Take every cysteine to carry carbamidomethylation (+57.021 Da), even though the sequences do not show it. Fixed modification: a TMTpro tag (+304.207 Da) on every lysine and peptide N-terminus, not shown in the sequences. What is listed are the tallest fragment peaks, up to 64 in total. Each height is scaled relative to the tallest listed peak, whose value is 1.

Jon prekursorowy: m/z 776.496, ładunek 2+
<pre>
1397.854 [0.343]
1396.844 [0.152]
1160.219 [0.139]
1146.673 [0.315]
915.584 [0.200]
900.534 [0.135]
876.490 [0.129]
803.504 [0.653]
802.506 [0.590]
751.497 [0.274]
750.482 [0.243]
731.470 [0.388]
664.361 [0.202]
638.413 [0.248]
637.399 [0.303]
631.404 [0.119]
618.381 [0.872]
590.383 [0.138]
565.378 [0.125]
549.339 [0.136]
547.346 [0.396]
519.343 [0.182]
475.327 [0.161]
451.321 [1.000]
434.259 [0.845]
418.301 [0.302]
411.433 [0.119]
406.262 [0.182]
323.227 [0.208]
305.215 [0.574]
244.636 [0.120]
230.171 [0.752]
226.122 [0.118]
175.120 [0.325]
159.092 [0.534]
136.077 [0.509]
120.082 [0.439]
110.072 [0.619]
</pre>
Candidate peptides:
1) EIAIALWK, high, 99%
Calculated mass: 1550.9681 Da; Backbone bonds with an ion: 7 of 7; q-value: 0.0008; Protein: DCN1-like protein 3 (Dcun1d3, Q8K0V2); Position in protein: 203-210; Neutral mass: 1550.977 Da; Order taken from the database: none
Fragment matches:
mz,ion
451.321,y1
637.399,y2
750.482,y3
434.259,b1
547.346,b2
618.381,b3
731.470,b4
802.506,b5
915.584,b6
406.262,a1
519.343,a2
590.383,a3
159.092,W immonium
305.215,tag ion

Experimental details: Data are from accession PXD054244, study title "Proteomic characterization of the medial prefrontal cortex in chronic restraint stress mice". The sample material stems from Mus musculus. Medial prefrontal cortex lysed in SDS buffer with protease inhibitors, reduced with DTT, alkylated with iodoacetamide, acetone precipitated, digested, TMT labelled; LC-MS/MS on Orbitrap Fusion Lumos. Experimental condition: material: medial prefrontal cortex. Proteolysis: trypsin. The spectra were recorded on Orbitrap Fusion Lumos.